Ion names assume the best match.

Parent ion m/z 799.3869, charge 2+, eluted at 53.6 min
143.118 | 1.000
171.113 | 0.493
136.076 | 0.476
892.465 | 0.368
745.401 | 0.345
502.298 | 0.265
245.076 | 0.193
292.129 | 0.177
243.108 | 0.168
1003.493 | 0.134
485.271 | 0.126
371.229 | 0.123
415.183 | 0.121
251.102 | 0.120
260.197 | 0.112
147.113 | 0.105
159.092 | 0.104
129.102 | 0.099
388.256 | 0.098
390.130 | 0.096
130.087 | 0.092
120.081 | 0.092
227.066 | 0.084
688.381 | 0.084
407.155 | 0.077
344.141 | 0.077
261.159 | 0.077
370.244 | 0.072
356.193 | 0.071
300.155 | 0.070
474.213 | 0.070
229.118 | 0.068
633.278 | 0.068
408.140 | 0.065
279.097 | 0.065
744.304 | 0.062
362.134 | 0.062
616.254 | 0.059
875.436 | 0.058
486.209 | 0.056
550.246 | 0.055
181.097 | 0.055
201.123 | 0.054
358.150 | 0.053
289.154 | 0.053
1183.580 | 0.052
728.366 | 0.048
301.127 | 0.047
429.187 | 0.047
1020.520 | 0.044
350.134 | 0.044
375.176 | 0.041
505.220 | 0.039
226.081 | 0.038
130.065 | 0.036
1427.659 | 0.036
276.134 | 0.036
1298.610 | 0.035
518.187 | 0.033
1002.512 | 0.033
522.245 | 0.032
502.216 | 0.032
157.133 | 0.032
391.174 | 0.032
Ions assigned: 147.11 = y(1), 260.20 = y(2), 388.26 = y(3), 502.30 = y(4), 688.38 = y(5), 745.40 = y(6), 892.47 = y(7), 1020.52 = y(8), 1183.58 = y(9), 1298.61 = y(10), 1427.66 = y(11), 171.11 = b(2), 300.16 = b(3), 415.18 = b(4), 129.10 = y(1)-18, 130.09 = y(1)-17, 370.24 = y(3)-18, 371.23 = y(3)-17, 485.27 = y(4)-17, 728.37 = y(6)-17, 875.44 = y(7)-17, 1003.49 = y(8)-17, 143.12 = a(2), 201.12 = internal-VE-28, 227.07 = internal-ED-18, 229.12 = internal-VE, 243.11 = internal-NQ, 245.08 = internal-ED, 251.10 = internal-DY-28, 276.13 = internal-QF, 279.10 = internal-DY, 292.13 = internal-YQ, 301.13 = internal-WN, 356.19 = internal-NQL, 358.15 = internal-GWN, 390.13 = internal-EDY-18, 391.17 = internal-FGW, 407.16 = internal-DYQ, 408.14 = internal-EDY, 429.19 = internal-WNQ, 486.21 = internal-GWNQ, 505.22 = internal-FGWN, 120.08 = immonium F, 136.08 = immonium Y, 159.09 = immonium W
Possible identities:
* AVEDYQFGWNQLK [99%]
Formula: C74H104N18O22; Theoretical neutral mass: 1596.7573 Da; Backbone bonds with an ion: 11 of 12; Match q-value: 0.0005; Neutral mass: 1596.759 Da; Residues whose order the peaks leave open: A1-V2

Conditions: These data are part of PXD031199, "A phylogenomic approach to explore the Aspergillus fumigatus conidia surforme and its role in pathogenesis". Experimental condition: material: conidial surface peptides (trypsin shaving); medium: potato dextrose agar. The protein sample was treated with trypsin for digestion. Data were collected on Q Exactive HF.